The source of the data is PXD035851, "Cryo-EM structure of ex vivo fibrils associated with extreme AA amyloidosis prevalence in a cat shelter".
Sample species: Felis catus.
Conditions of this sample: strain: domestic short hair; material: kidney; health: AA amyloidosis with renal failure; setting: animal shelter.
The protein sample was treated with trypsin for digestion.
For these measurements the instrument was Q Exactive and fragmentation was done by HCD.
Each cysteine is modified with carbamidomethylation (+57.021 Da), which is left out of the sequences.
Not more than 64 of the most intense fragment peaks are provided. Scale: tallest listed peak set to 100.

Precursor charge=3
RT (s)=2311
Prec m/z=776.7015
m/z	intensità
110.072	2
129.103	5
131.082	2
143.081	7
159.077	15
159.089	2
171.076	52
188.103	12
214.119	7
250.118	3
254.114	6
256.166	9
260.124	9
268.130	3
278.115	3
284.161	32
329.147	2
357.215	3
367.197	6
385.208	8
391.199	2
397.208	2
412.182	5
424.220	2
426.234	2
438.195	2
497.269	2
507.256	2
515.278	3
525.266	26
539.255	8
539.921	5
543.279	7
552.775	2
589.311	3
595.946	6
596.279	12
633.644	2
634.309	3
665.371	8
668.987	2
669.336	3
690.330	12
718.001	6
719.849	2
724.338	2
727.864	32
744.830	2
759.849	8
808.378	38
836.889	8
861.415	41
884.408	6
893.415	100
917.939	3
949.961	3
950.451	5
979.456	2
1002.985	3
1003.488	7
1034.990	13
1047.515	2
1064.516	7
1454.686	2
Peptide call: TGTP[Oxidation]GLP[Oxidation]GPP[Oxidation]GPM[Oxidation]GPP[Oxidation]GDRGFTGK
P(correct): 0.30
Also possible: something else 0.70
Observed mass: 2327.083 Da
Identified fragments:
129.103 y1-18
131.082 a2
143.081 int. P[Oxidation]G-28
159.077 b2
171.076 int. P[Oxidation]G
260.124 b3
268.130 int. P[Oxidation]GP
284.161 int. P[Oxidation]GL
329.147 int. GTP[Oxidation]G
385.208 int. TP[Oxidation]GL
397.208 int. P[Oxidation]GLP[Oxidation]
412.182 b5-18
438.195 int. P[Oxidation]GPP[Oxidation]G
515.278 a6
525.266 b6-18
539.255 int. PP[Oxidation]GDR
543.279 b6
552.775 y11^2
596.279 int. PP[Oxidation]GDRG
665.371 y6
690.330 y21^3
759.849 y15^2
808.378 y16^2
836.889 y17^2
861.415 y18-64^2
884.408 y18-18^2
893.415 y18^2
949.961 y19^2
1002.985 y21-64^2
1034.990 y21^2
1047.515 y10